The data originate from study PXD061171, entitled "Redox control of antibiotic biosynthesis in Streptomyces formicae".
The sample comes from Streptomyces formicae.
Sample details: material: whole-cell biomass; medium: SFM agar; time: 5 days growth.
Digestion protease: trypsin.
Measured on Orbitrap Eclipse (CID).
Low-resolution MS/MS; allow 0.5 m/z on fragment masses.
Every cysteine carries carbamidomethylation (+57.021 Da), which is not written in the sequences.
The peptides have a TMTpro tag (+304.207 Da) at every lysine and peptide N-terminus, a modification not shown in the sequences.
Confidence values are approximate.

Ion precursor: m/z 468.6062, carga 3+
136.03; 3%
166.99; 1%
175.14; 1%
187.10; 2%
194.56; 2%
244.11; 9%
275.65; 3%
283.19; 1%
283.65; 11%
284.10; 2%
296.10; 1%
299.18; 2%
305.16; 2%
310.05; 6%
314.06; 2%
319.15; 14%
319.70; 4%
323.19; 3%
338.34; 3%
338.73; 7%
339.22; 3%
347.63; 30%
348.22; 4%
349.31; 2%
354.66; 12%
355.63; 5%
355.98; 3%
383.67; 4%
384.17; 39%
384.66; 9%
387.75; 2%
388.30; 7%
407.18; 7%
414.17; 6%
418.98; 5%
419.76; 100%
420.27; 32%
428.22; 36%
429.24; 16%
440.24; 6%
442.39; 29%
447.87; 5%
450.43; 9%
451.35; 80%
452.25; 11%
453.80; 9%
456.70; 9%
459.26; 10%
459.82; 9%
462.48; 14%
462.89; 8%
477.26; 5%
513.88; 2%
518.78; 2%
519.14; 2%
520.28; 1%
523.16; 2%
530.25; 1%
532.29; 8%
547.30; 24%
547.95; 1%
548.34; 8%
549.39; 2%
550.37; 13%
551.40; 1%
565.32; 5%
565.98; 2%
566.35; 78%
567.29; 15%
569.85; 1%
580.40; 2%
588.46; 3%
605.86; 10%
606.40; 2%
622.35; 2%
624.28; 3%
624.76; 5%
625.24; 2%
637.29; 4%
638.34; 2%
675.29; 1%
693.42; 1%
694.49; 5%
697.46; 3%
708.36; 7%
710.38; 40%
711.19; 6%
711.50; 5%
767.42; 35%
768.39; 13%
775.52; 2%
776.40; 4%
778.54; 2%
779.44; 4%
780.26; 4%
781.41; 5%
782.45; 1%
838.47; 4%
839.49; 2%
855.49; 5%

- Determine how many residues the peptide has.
  Its length is 7 residues.

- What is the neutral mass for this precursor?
  Taking the proton mass 1.00728 off the m/z and then multiplying by 3 gives 1402.797 Da.

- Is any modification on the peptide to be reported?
  None.

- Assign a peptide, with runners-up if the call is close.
  EIYGADK (0.99)

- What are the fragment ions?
  136.03 Y immonium; 283.65 y2 2+; 319.15 y3 2+; 347.63 y4 2+; 384.17 b4 2+; 419.76 b5 2+; 451.35 y1; 452.25 y1 13C; 462.89 precursor-H2O 3+; 547.30 b2; 566.35 y2; 567.29 y2 13C; 637.29 y3; 694.49 y4; 710.38 b3; 711.19 b3 13C; 767.42 b4; 768.39 b4 13C; 838.47 b5; 839.49 b5 13C

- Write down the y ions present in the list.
  y1, y2, y3 and y4.

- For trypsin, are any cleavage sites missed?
  Missed sites: 0.

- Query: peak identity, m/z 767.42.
  The ion at m/z 767.42 is b4, corresponding to the first 4 residues (EIYG), charge 1+.